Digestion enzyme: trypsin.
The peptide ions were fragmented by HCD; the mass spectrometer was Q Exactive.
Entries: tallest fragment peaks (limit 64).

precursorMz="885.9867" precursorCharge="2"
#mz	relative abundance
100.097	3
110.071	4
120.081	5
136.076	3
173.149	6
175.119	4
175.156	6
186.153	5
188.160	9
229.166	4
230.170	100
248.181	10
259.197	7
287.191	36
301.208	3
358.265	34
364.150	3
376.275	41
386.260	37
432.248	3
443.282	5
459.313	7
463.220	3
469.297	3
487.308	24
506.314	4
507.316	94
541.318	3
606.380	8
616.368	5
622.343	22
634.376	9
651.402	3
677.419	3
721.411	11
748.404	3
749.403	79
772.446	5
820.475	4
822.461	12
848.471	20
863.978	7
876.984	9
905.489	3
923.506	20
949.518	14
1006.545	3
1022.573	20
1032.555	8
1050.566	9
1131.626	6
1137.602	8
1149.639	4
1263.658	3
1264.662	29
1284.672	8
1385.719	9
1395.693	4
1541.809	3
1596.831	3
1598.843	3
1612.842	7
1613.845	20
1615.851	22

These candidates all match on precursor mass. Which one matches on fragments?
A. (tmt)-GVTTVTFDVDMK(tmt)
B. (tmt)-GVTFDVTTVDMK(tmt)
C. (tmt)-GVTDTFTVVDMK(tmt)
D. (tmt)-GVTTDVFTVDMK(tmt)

Answer B: (tmt)-GVTFDVTTVDMK(tmt).

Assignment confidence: 99%
Matched peaks:
376.275: y1
507.316: y2
622.343: y3
721.411: y4
822.461: y5
923.506: y6
1022.573: y7
1137.602: y8
1284.672: y9
1385.719: y10
287.191: b1
386.260: b2
487.308: b3
634.376: b4
749.403: b5
848.471: b6
949.518: b7
1050.566: b8
1149.639: b9
1264.662: b10
1395.693: b11
905.489: y6-H2O
469.297: b3-H2O
616.368: b4-H2O
1032.555: b8-H2O
1131.626: b9-H2O
259.197: a1
358.265: a2
459.313: a3
606.380: a4
820.475: a6
876.984: p-H2O^2
364.150: int(TFD)
463.220: int(VTFD)
120.081: imm. F
230.170: tag ion